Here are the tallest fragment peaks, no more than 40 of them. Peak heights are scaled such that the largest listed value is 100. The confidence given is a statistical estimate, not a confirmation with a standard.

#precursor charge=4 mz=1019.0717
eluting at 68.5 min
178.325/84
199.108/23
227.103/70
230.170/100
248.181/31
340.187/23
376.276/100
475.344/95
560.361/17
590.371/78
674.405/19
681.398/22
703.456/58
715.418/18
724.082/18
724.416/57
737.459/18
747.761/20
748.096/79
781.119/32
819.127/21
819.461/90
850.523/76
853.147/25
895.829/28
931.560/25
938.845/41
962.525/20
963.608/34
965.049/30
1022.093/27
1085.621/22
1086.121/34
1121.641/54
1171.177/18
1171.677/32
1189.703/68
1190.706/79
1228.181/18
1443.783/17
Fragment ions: y1 +K[TMT6plex] at 376.276, y2 +V at 475.344, y3 +D at 590.371, y4 +L at 703.456, y5 +F at 850.523, y6 +I at 963.608, y8 +PE at 1189.703, b5 at 931.560, b12²⁺ at 965.049, b13³⁺ +I at 681.398, b14²⁺ +Q at 1085.621, b14³⁺ at 724.082, b15³⁺ +A at 747.761, b17²⁺ +VD at 1228.181, b17³⁺ at 819.127, internal PT at 199.108, internal PE at 227.103, internal PEI at 340.187, cleaved tag at 230.170, b14²⁺ iso1 at 1086.121, y8 iso1 at 1190.706
Best hit: [TMT6plex]-Q[Deamidated]GASK[TMT6plex]PSK[TMT6plex]PTEEIQAVDTQEAPEIFLDVK[TMT6plex] (prob. 0.85)
Modified residues: a TMT 6/10/11-plex tag on the N-terminus, deamidation on Q1, a TMT 6/10/11-plex tag on K5, a TMT 6/10/11-plex tag on K8 and a TMT 6/10/11-plex tag on K29
Theoretical neutral mass: 4072.2391 Da
Precursor mass error: +4.6 ppm
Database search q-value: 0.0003
From protein: Titin (Ttn, A2ASS6)
Position in protein: 15456-15484
Precursor neutral mass: 4072.258 Da

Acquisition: The analysed material came from Mus musculus. The sample: strain: C57BL/6J; material: quadriceps muscle; extract: TiO2 phosphopeptide enrichment (acetyl-lysine flow-through); sex: male; mixed groups: young, aged, aged + Corylin, pooled reference. Proteolytic enzyme: trypsin. Data acquired on Orbitrap Fusion Lumos.